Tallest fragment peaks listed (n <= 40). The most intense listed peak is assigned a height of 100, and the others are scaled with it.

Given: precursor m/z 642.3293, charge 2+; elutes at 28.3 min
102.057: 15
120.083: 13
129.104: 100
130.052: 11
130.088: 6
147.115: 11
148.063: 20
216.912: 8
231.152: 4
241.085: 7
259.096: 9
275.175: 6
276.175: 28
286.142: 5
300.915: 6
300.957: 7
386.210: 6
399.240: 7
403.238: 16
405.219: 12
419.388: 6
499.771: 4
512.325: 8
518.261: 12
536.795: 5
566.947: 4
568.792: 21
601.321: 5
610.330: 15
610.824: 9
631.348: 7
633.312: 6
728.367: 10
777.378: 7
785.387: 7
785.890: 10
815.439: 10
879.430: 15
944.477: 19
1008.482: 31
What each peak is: 147.115 -> y1, 275.175 -> y3, 403.238 -> y4, 518.261 -> y5, 631.348 -> y6, 879.430 -> y8, 1008.482 -> y9, 568.792 -> y10^2, 276.175 -> b2, 405.219 -> b3, 129.104 -> y1-18, 130.088 -> y1-17, 386.210 -> y4-17, 815.439 -> y8-64, 944.477 -> y9-64, 536.795 -> y10-64^2, 610.330 -> p-64^2, 102.057 -> E immonium, 120.083 -> F immonium
Sequence: FKETM(ox)IDQGAK
Reliability: almost certain
Mods: oxidation on M5; Molecular formula: C55H90N14O19S; Theoretical neutral mass: 1282.6227 Da; Precursor mass error: +16.6 ppm; Backbone bonds with an ion: 8 of 10; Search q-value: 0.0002; Protein match: Transketolase (tkt, A0AAW8R8E8); Location: 295-305; Observed mass: 1282.644 Da

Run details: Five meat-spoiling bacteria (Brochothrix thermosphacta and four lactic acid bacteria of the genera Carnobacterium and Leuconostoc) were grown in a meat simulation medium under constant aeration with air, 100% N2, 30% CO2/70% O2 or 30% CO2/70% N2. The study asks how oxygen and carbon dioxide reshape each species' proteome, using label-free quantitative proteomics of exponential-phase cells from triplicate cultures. Sample conditions: material: bacterial cells; medium: meat simulation medium; time: exponential growth phase. Proteins were subjected to digestion with trypsin. These are HCD spectra acquired on Q Exactive HF-X.